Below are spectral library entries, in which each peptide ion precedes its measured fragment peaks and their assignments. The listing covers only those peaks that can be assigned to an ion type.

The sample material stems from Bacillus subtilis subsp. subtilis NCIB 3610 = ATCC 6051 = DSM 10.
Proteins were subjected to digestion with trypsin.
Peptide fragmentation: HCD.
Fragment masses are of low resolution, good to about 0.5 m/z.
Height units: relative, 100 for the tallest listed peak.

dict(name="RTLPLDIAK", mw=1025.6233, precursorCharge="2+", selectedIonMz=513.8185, mz=np.array([201.16, 218.23, 258.17, 331.28, 343.27, 371.24, 372.30, 446.23, 581.30, 656.30, 679.29, 680.29, 696.34, 697.28, 809.42, 810.51, 852.43, 880.50, 881.62]), i=np.array([3, 26, 3, 17, 2, 14, 3, 2, 6, 4, 7, 1, 100, 24, 20, 7, 11, 24, 8]), annotation=["y2-NH3", "y2", "b2", "y3", "a3", "b3", "b3 M+1", "y4", "b5", "y6", "b6-NH3", "b6-NH3 M+1", "b6", "b6 M+1", "b7", "b7 M+1", "y8-H2O or a8", "b8", "b8 M+1"])
Probability correct: 99%

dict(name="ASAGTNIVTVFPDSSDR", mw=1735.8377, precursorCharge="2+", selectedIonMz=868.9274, mz=np.array([212.10, 272.14, 273.13, 290.22, 370.23, 377.07, 388.16, 464.16, 465.27, 484.16, 485.18, 502.10, 503.18, 579.23, 587.28, 597.17, 615.41, 659.15, 676.18, 677.14, 697.24, 714.33, 797.42, 823.33, 824.34, 922.44, 1023.50, 1024.64, 1122.49, 1123.58]), i=np.array([10, 7, 8, 5, 10, 5, 5, 51, 6, 12, 15, 10, 4, 15, 8, 13, 22, 9, 61, 9, 5, 4, 6, 74, 13, 31, 96, 32, 100, 29]), annotation=["b3-H2O", "y2-H2O", "y2-NH3", "y2", "b5-H2O", "y3", "b5", "y4", "y4 M+1", "b6-H2O", "b6-NH3", "b6", "b6 M+1", "y5", "a7", "b7-H2O", "b7", "y6-NH3", "y6", "y6 M+1", "b8-NH3", "b8", "b9-H2O", "y7", "y7 M+1", "y8", "y9", "y9 M+1", "y10", "y10 M+1"])
Probability correct: 99%